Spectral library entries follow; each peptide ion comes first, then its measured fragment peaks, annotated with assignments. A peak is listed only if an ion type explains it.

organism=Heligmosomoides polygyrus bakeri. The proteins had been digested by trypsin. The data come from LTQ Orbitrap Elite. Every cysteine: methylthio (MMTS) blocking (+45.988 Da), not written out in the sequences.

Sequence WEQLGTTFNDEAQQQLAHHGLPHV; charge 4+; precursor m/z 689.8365
101.069 Th, 17 [immonium Q]
120.080 Th, 100 [immonium F]
159.090 Th, 49 [immonium W]
230.078 Th, 15 [ND internal]
235.119 Th, 18 [PH internal]
245.076 Th, 10 [DE internal]
255.145 Th, 17 [y2]
262.118 Th, 13 [FN internal]
288.138 Th, 24 [a2]
316.130 Th, 41 [b2]
352.198 Th, 95 [y3]
359.119 Th, 11 [NDE internal]
427.163 Th, 11 [b3-NH3]
434.234 Th, 10 [y8 2+]
444.189 Th, 46 [b3]
490.776 Th, 12 [y9 2+]
522.300 Th, 17 [y5]
546.293 Th, 12 [y10-NH3 2+]
554.810 Th, 15 [y10 2+]
557.273 Th, 16 [b4]
610.324 Th, 31 [y11-NH3 2+]
618.830 Th, 33 [y11 2+]
647.651 Th, 10 [y17 3+]
659.363 Th, 21 [y6]
674.353 Th, 43 [y12-NH3 2+]
682.865 Th, 43 [y12 2+]
697.331 Th, 15 [b6-H2O]
709.864 Th, 12 [y13-NH3 2+]
715.344 Th, 16 [b6]
718.382 Th, 100 [y13 2+]
773.897 Th, 23 [y14-H2O 2+]
782.904 Th, 47 [y14 2+]
796.425 Th, 14 [y7]
798.376 Th, 21 [b7-H2O]
816.389 Th, 13 [b7]
831.407 Th, 13 [y15-H2O 2+]
840.416 Th, 70 [y15 2+]
867.459 Th, 17 [y8]
888.927 Th, 30 [y16-NH3 2+]
897.438 Th, 93 [y16 2+]
962.459 Th, 15 [y17-NH3 2+]
970.971 Th, 35 [y17 2+]
980.546 Th, 11 [y9]
1021.495 Th, 16 [y18 2+]
1100.529 Th, 17 [y20 2+]
Probability: 0.99